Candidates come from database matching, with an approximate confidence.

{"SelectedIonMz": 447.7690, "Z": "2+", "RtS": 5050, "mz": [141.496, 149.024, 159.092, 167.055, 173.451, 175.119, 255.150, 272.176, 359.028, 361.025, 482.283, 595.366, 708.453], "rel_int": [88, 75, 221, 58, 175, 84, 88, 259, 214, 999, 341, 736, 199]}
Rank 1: WLLGLHR
Confidence in the match: very strong
Other possibilities: none
Elemental formula: C43H67N13O8
Calculated mass: 893.5236 Da
Mass error: -0.1 ppm
Share of listed intensity explained: 52%
Observed mass: 893.523 Da
Residues whose order the peaks leave open: G4-H6
Ion assignments:
* 159.092 = Imm-W
* 175.119 = y1
* 272.176 = a2
* 482.283 = y4
* 595.366 = y5
* 708.453 = y6

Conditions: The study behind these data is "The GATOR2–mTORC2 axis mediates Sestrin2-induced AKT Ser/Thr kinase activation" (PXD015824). Organism(s): Homo sapiens. Sample details: strain: HepG2; material: cell lysate; extract: anti-Flag pull-down; time: 24 h after adenovirus. The protease used was trypsin. Acquisition details: instrument Orbitrap Fusion, fragmentation HCD.